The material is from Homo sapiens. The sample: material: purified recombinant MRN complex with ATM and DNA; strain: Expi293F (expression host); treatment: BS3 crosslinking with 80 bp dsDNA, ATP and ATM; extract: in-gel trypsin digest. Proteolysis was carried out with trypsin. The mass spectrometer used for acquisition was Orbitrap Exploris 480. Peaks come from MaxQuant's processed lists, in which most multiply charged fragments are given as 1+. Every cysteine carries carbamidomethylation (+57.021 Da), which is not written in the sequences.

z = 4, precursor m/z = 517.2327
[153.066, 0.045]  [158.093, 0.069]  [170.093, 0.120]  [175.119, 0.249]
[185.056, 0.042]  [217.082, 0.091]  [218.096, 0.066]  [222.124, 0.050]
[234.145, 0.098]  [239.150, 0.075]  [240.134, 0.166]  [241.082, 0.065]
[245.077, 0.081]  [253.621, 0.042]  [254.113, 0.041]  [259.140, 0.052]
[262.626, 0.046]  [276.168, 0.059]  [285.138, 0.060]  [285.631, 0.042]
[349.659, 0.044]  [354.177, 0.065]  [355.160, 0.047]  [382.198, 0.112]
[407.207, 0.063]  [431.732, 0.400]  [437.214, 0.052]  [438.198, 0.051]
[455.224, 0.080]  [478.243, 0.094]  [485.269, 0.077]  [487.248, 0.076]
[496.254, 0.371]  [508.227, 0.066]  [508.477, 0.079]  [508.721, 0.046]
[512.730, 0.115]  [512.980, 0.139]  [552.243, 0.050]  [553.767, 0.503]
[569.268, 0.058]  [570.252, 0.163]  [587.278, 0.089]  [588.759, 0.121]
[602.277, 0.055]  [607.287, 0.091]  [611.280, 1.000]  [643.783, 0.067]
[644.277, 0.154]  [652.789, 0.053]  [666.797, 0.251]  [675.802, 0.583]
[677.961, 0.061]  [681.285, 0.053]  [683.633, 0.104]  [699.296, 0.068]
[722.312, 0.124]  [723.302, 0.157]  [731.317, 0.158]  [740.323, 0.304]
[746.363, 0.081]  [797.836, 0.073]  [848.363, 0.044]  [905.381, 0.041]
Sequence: QKNTN[Deamidated]EEDDEVREAMTR (probable, 95%)
Modifications: deamidation on N5
Calculated mass: 2064.9018 Da
Precursor mass error: -0.1 ppm
Matched intensity: 75%
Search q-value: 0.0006
Organism: Homo sapiens
Precursor neutral mass: 2064.902 Da
Residues the ladder does not order: Q1-K2
Matched peaks:
[153.066, 0.045][?]  [158.093, 0.069][y1-NH3]  [170.093, 0.120][?]  [175.119, 0.249][y1]
[185.056, 0.042][?]  [217.082, 0.091][internal TN[Deamidated]]  [218.096, 0.066][?]  [222.124, 0.050][?]
[234.145, 0.098][?]  [239.150, 0.075][b2-H2O]  [240.134, 0.166][b2-NH3]  [241.082, 0.065][?]
[245.077, 0.081][internal N[Deamidated]E]  [253.621, 0.042][?]  [254.113, 0.041][?]  [259.140, 0.052][y2-NH3]
[262.626, 0.046][?]  [276.168, 0.059][y2]  [285.138, 0.060][b5-H2O²⁺]  [285.631, 0.042][b5-NH3²⁺]
[349.659, 0.044][b6-H2O²⁺]  [354.177, 0.065][b3-NH3]  [355.160, 0.047][?]  [382.198, 0.112][y6²⁺]
[407.207, 0.063][y3]  [431.732, 0.400][y7²⁺]  [437.214, 0.052][?]  [438.198, 0.051][?]
[455.224, 0.080][b4-NH3]  [478.243, 0.094][y4]  [485.269, 0.077][?]  [487.248, 0.076][y8-H2O²⁺]
[496.254, 0.371][y8²⁺]  [508.227, 0.066][?]  [508.477, 0.079][?]  [508.721, 0.046][?]
[512.730, 0.115][prec-H2O⁴⁺]  [512.980, 0.139][prec-NH3⁴⁺]  [552.243, 0.050][?]  [553.767, 0.503][y9²⁺]
[569.268, 0.058][b5-H2O]  [570.252, 0.163][b5-NH3]  [587.278, 0.089][b5]  [588.759, 0.121][?]
[602.277, 0.055][y10-H2O²⁺]  [607.287, 0.091][y5]  [611.280, 1.000][y10²⁺]  [643.783, 0.067][?]
[644.277, 0.154][?]  [652.789, 0.053][?]  [666.797, 0.251][y11-H2O²⁺]  [675.802, 0.583][y11²⁺]
[677.961, 0.061][?]  [681.285, 0.053][?]  [683.633, 0.104][?]  [699.296, 0.068][b6-NH3]
[722.312, 0.124][?]  [723.302, 0.157][?]  [731.317, 0.158][y12-H2O²⁺]  [740.323, 0.304][y12²⁺]
[746.363, 0.081][y6-NH3]  [797.836, 0.073][y13²⁺]  [848.363, 0.044][y14²⁺]  [905.381, 0.041][y15²⁺]